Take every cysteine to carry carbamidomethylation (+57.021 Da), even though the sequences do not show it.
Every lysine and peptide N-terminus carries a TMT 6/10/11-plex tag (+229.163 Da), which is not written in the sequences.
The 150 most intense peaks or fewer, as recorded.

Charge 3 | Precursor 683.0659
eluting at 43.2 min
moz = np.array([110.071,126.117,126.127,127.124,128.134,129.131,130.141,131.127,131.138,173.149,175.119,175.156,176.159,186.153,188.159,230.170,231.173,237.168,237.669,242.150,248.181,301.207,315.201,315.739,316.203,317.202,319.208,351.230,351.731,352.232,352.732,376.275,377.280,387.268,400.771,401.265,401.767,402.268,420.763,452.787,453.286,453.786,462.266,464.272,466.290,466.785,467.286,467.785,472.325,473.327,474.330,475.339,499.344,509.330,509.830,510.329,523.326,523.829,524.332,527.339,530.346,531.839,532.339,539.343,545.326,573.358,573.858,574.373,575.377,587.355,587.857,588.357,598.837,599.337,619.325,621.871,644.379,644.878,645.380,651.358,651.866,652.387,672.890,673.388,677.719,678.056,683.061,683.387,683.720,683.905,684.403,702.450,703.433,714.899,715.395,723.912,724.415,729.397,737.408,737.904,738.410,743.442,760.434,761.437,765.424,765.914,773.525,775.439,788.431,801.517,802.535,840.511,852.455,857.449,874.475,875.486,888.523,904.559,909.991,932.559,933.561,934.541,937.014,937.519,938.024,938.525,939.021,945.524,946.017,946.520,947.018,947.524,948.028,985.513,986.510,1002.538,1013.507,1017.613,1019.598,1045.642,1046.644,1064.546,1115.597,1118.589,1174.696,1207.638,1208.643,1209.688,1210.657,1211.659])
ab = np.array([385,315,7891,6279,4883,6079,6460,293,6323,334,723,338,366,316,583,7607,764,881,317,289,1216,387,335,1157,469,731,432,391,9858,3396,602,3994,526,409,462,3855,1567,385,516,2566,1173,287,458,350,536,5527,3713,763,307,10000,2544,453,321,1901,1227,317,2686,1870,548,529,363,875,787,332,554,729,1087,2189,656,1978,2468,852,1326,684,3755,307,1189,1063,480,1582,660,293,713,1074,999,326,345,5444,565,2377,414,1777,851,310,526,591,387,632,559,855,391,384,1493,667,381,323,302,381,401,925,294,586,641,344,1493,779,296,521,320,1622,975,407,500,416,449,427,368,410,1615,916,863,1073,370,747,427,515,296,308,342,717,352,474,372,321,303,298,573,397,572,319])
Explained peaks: 376.275 [y1], 473.327 [y2], 237.168 [y2²⁺], 574.373 [y3], 760.434 [y5], 874.475 [y6], 1002.538 [y7], 702.450 [b2], 351.731 [b2²⁺], 801.517 [b3], 401.265 [b3²⁺], 932.559 [b4], 466.785 [b4²⁺], 1045.642 [b5], 523.326 [b5²⁺], 587.355 [b6²⁺], 644.379 [b7²⁺], 672.890 [b8²⁺], 737.408 [b9²⁺], 857.449 [y6-NH3], 985.513 [y7-NH3], 773.525 [a3], 683.061 [p³⁺], 242.150 [int LQ], 230.170 [cleaved tag], 126.117 [reporter], 126.127 [reporter], 127.124 [reporter], 128.134 [reporter], 129.131 [reporter], 130.141 [reporter], 131.138 [reporter], 231.173 [cleaved tag M+1], 237.669 [y2²⁺ M+1], 352.232 [b2²⁺ M+1], 352.732 [b2²⁺ M+2], 377.280 [y1 M+1], 401.767 [b3²⁺ M+1], 402.268 [b3²⁺ M+2], 467.286 [b4²⁺ M+1], 467.785 [b4²⁺ M+2], 474.330 [y2 M+1], 523.829 [b5²⁺ M+1], 524.332 [b5²⁺ M+2], 575.377 [y3 M+1], 587.857 [b6²⁺ M+1], 588.357 [b6²⁺ M+2], 644.878 [b7²⁺ M+1], 645.380 [b7²⁺ M+2], 673.388 [b8²⁺ M+1], 737.904 [b9²⁺ M+1], 738.410 [b9²⁺ M+2], 761.437 [y5 M+1], 875.486 [y6 M+1], 933.561 [b4 M+1], 986.510 [y7-NH3 M+1], 1046.644 [b5 M+1]
Candidate: KDVMLQNGETPK
How sure: 0.99
Elemental formula: C81[13C]12H158N19[15N]3O26S
Precursor error: +0.3 ppm
Explained intensity: 67%
Bonds covered: 10 of 11
Protein's organism: Mus musculus
Order not shown by the fragments: K1-D2

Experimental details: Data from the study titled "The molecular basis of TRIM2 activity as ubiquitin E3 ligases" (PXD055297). The study's record names Homo sapiens and Mus musculus. Conditions of this sample: method: TMT isobaric labelling, high pH reversed-phase fractionation, nanoLC-MS/MS DDA; fraction: fraction 3. The peptides come from proteins digested with trypsin. The technique used to fragment the peptides was HCD.